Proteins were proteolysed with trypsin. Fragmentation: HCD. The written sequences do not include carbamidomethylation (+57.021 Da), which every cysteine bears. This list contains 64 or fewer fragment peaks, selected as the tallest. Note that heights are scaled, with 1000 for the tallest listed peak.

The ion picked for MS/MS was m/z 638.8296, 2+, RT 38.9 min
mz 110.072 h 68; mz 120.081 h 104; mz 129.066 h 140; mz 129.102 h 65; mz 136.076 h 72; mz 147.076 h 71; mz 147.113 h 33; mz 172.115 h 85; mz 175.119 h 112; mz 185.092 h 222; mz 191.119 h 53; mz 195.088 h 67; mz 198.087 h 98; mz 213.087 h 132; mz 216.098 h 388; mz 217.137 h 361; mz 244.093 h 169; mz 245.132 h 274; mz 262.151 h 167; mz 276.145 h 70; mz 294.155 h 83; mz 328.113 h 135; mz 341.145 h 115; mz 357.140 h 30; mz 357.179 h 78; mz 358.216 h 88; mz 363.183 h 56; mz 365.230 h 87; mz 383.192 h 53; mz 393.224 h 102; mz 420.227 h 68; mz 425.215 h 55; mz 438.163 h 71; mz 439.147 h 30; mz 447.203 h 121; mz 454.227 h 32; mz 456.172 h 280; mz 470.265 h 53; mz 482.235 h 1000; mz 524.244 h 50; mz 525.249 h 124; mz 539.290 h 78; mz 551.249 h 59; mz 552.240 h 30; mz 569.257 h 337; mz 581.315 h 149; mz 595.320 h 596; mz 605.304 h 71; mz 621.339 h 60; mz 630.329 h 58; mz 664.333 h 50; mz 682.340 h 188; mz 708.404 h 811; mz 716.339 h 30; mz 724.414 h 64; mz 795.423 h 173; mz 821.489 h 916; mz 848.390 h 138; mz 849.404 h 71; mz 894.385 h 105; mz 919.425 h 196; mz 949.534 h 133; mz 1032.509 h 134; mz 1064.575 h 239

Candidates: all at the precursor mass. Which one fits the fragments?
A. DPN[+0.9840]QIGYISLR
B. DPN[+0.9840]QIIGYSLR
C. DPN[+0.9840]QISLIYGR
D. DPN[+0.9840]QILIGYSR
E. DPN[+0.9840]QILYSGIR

(D)

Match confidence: 99%
Marked peaks:
136.076	Imm-Y
175.119	y1
185.092	a2
213.087	b2
216.098	internal N[+0.9840]Q-CO
244.093	internal N[+0.9840]Q
262.151	y2
328.113	b3
341.145	internal PN[+0.9840]Q
357.179	internal N[+0.9840]QI
425.215	y3
438.163	b4-H2O
439.147	b4-NH3
454.227	internal PN[+0.9840]QI
456.172	b4
482.235	y4
551.249	b5-H2O
569.257	b5
581.315	y10++
595.320	y5
664.333	b6-H2O
682.340	b6
708.404	y6
795.423	b7
821.489	y7
1064.575	y9